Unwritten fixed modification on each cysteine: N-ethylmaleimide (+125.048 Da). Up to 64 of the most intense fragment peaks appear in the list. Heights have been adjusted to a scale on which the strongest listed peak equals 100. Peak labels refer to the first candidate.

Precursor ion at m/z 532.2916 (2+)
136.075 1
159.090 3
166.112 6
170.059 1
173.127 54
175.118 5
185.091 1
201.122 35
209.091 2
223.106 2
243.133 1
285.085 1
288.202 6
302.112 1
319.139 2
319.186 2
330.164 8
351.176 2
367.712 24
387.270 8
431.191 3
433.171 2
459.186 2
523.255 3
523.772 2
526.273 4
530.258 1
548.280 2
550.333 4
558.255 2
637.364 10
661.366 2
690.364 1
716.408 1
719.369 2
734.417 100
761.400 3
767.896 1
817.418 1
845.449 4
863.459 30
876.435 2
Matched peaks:
y1: 175.118
y2: 288.202
y3: 387.270
y4: 550.333
y5: 637.364
y5++: 319.186
y6: 734.417
y6++: 367.712
y7: 863.459
b2: 201.122
b3: 330.164
y6-H2O: 716.408
y7-H2O: 845.449
a2: 173.127
prec-NH3++: 523.772
int. PS: 185.091
int. LE: 243.133
imm Y: 136.075
Top candidate: SLEPSYVLR
Estimated confidence: very high
Runners-up: none found
Precursor error: -2.2 ppm
Bonds covered: 7 of 8
Precursor neutral mass: 1062.569 Da

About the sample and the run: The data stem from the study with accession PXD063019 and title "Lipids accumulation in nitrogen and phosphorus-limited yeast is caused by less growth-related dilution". The study covers Yarrowia lipolytica and Rhodotorula toruloides. Experimental condition: strain: IFO0880; material: cells; method: label-free data-dependent acquisition, Orbitrap Fusion Lumos. The peptides come from proteins digested with trypsin. Note that fragmentation was by HCD.